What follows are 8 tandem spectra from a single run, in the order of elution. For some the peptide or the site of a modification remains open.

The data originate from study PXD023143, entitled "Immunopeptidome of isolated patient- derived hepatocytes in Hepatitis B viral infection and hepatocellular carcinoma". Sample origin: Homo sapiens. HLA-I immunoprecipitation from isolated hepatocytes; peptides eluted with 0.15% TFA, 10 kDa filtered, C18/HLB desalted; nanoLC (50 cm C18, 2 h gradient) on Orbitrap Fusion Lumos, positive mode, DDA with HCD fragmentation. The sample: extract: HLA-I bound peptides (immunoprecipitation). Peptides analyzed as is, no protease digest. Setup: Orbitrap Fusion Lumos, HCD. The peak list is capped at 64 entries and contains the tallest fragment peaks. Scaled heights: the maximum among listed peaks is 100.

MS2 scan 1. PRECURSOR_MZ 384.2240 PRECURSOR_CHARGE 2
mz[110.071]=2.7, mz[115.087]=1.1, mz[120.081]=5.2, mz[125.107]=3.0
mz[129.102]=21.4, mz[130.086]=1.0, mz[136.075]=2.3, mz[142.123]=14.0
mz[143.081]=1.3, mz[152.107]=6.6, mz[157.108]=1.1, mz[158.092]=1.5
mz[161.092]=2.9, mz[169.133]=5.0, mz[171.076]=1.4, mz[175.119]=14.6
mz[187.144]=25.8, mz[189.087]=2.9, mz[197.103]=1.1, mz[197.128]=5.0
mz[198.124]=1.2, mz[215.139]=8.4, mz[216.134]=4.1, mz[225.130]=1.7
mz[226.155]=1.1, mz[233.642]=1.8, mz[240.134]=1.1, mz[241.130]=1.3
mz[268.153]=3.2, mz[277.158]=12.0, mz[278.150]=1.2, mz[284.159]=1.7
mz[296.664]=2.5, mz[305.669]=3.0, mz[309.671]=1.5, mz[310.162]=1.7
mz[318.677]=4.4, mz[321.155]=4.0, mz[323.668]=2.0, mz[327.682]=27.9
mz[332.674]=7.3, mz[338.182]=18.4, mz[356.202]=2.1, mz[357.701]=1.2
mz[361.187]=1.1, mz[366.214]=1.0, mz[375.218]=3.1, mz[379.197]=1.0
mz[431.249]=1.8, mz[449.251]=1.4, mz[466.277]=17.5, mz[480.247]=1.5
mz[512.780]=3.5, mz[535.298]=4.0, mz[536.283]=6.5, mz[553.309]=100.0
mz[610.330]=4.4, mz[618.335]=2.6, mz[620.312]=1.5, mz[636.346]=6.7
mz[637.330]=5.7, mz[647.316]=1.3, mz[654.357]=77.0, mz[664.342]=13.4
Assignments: no ion series assigned
Assignment: unassigned

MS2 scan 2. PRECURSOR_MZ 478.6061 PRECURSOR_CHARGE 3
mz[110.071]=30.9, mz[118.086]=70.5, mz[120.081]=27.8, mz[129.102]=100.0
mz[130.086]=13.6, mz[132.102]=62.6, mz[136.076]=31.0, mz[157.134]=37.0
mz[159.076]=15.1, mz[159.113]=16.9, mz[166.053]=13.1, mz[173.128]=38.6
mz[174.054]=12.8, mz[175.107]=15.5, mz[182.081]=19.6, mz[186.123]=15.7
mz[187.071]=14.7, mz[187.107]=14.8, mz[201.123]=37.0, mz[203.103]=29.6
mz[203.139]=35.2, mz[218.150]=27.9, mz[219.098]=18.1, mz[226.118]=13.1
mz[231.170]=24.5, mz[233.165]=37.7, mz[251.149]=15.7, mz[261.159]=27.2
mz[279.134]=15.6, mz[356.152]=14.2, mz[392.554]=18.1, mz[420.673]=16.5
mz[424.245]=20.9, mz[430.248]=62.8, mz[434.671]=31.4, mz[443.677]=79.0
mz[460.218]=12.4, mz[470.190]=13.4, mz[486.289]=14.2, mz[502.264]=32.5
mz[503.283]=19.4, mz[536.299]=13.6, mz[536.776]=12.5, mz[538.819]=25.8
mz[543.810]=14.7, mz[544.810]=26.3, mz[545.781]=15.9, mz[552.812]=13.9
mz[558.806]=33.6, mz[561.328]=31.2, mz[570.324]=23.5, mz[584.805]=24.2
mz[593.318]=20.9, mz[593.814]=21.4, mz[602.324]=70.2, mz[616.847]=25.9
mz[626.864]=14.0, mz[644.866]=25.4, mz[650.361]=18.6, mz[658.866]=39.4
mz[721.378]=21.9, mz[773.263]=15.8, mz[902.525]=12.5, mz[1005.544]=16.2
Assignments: 118.086 y(1) | 602.324 b(10)^2 | 658.866 b(11)^2 | 558.806 b(9)^2 | 502.264 b(8)^2 | 231.170 y(2) | 593.814 b(10)-NH3^2 | 593.318 b(10)-H2O^2
Assignment: M(ox)KKLENKDISLV
Posterior probability: 85%
Mods: oxidation on M1; Elemental formula: C62H112N16O20S; Mass error: +0.4 ppm; Matched intensity: 18%

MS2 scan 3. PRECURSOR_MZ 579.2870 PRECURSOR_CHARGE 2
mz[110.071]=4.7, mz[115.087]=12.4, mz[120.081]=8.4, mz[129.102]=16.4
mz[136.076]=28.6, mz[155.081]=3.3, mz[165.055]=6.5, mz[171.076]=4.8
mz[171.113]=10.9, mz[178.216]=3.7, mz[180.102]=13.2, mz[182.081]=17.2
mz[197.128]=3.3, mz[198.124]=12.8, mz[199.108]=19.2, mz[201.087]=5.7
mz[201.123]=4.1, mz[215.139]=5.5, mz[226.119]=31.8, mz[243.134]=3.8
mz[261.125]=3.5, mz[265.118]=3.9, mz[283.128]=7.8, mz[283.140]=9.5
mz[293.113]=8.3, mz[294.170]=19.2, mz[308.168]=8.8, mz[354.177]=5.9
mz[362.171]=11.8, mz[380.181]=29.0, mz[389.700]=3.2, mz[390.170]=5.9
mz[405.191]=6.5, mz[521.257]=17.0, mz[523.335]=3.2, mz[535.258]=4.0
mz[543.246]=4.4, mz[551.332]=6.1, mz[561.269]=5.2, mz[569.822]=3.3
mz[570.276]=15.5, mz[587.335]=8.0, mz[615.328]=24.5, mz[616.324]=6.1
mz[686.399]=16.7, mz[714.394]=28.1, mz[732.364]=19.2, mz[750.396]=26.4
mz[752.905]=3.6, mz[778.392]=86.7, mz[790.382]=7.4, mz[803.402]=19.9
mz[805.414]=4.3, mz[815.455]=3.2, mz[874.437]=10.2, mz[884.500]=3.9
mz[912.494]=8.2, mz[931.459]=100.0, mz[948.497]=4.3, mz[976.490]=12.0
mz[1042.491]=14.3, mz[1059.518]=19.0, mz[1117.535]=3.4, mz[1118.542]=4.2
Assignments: 778.392 b(6) | 380.181 y(3) | 136.076 imm Y | 714.394 b(6)-CH4SO | 750.396 a(6) | 615.328 b(5) | 182.081 y(1) | 570.276 precursor-H2O^2 | 976.490 b(8) | 362.171 y(3)-H2O | 308.168 b(5)^2 | 912.494 b(8)-CH4SO | 587.335 a(5) | 283.128 y(2) | 405.191 b(3) | 551.332 b(5)-CH4SO | 543.246 y(4) | 948.497 a(8) | 265.118 y(2)-H2O | 389.700 b(6)^2
Assignment: RTM(ox)PIYPTY
Posterior probability: 95%
Mods: oxidation on M3; Elemental formula: C53H80N12O15S; Mass error: +0.7 ppm; Matched intensity: 41%

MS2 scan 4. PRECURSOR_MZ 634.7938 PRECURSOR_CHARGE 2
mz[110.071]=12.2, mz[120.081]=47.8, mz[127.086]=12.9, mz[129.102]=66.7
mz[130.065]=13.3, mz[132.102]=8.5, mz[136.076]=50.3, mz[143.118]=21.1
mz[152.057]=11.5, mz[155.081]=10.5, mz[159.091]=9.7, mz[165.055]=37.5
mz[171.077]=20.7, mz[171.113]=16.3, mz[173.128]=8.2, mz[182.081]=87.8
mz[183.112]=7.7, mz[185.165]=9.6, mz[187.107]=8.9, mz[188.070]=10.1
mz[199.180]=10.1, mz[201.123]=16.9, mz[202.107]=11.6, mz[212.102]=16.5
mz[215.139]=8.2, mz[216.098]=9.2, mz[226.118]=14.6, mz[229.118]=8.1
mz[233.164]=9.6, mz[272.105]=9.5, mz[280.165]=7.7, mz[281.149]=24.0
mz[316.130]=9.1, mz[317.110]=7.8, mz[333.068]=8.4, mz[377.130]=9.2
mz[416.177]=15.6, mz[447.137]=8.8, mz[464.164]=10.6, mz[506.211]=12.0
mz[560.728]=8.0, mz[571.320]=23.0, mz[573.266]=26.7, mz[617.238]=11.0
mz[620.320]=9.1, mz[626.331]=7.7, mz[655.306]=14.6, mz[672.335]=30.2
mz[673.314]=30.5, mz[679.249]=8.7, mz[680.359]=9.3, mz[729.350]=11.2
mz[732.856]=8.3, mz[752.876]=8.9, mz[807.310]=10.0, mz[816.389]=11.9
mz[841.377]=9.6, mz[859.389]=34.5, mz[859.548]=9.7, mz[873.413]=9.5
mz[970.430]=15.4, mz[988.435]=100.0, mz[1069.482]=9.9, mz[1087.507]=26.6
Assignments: 988.435 b(9) | 182.081 y(1) | 136.076 imm Y | 859.389 b(8) | 673.314 b(7) | 573.266 internal KEWE | 1087.507 b(10) | 281.149 y(2) | 416.177 b(5) | 970.430 b(9)-H2O | 655.306 b(7)-H2O | 159.091 imm W | 841.377 b(8)-H2O | 317.110 b(4)
Assignment: DGSGVKEWEVY
Posterior probability: 98%
Mods: none; Elemental formula: C57H81N13O20; Mass error: +0.8 ppm; Matched intensity: 40%

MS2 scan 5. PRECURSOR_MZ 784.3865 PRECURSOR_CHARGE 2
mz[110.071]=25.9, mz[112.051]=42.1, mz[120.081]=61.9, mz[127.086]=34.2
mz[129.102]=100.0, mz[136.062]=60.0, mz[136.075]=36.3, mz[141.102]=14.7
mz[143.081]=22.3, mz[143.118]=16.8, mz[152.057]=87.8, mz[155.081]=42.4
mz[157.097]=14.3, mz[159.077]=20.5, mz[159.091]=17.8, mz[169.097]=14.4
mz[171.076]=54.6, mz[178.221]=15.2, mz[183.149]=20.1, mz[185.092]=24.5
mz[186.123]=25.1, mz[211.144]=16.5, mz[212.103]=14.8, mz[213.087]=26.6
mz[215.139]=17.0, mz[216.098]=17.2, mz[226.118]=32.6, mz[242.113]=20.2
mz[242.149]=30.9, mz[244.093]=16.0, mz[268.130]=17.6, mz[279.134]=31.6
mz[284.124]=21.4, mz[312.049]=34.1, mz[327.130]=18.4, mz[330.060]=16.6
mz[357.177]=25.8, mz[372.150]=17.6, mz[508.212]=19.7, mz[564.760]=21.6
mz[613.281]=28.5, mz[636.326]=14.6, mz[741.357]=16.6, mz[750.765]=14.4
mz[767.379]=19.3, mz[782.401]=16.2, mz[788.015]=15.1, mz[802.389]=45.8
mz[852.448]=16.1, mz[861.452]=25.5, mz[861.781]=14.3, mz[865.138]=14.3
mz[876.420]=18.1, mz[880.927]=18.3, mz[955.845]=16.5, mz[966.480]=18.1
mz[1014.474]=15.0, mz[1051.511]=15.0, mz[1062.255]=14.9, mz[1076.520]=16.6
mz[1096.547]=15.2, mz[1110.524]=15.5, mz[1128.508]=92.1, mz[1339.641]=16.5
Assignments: no ion series assigned
Assignment: no reliable match

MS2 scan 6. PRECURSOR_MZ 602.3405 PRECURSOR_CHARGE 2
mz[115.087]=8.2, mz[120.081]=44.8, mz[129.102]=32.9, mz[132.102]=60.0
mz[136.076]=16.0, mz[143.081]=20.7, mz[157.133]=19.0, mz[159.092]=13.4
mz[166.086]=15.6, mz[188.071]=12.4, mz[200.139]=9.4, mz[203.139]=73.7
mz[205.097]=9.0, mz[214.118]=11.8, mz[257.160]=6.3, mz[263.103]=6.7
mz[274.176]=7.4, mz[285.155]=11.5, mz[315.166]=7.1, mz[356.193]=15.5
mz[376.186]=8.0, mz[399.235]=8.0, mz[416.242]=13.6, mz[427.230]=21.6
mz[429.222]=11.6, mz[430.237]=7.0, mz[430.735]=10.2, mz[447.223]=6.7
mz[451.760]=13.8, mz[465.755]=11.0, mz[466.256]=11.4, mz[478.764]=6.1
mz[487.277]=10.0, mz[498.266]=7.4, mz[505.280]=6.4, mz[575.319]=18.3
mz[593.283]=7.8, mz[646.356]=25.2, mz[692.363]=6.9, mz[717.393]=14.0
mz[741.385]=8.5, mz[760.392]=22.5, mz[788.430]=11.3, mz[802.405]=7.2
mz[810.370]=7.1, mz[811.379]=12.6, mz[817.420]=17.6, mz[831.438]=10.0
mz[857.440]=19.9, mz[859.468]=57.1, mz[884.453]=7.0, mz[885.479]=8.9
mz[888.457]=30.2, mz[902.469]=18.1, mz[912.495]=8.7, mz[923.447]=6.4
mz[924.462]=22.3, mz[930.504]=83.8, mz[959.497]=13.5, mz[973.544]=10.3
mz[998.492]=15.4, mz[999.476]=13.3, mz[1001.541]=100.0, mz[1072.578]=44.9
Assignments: 1001.541 b(11) | 930.504 b(10) | 203.139 y(2) | 132.102 y(1) | 859.468 b(9) | 1072.578 b(12) | 120.081 imm F | 646.356 b(6) | 760.392 b(8) | 143.081 internal AA | 575.319 b(5) | 214.118 internal GGV | 285.155 internal AGGV | 466.256 b(10)^2 isotope | 465.755 b(10)^2 | 973.544 a(11) | 200.139 b(2) | 912.495 b(10)-H2O | 115.087 internal AA-CO | 376.186 internal DFL | 274.176 y(3) | 315.166 b(3) | 430.237 b(9)^2 | 263.103 internal DF | 447.223 internal DFLA
Assignment: AKDFLAGGVAAAI
Posterior probability: 99%
Mods: none; Elemental formula: C55H90N14O16; Mass error: +0.4 ppm; Matched intensity: 57%

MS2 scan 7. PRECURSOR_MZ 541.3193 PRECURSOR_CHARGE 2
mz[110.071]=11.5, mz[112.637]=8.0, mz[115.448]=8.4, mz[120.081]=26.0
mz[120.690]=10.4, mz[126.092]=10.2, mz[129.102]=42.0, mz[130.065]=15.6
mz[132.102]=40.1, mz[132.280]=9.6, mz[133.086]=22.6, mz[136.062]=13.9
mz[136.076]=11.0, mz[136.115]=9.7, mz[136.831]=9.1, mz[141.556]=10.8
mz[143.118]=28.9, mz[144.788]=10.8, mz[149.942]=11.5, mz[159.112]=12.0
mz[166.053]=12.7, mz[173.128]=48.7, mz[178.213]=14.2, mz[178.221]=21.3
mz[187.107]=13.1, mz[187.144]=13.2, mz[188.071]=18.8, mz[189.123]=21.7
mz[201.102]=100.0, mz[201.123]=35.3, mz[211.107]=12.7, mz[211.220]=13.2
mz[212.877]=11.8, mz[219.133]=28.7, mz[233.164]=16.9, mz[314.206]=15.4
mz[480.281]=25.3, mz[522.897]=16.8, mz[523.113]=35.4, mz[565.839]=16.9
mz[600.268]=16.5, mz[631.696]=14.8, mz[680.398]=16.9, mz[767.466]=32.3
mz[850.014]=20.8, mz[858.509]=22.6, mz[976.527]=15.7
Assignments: no ion series assigned
Assignment: unidentified

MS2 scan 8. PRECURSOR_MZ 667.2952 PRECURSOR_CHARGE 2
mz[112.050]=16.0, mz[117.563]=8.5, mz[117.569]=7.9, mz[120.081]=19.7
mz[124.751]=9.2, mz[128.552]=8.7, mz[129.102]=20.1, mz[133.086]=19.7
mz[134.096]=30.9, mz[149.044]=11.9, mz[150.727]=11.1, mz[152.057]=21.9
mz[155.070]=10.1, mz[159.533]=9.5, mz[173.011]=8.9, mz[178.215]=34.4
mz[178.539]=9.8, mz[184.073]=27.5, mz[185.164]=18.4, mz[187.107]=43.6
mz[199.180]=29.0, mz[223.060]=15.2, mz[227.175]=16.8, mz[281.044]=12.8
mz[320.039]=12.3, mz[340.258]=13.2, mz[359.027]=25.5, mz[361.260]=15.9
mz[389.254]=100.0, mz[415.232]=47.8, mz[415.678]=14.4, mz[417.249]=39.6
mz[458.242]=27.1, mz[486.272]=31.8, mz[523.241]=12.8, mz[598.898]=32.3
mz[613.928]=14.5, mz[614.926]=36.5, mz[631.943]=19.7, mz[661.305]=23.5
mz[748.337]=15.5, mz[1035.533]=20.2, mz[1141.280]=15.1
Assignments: no ion series assigned
Assignment: not identified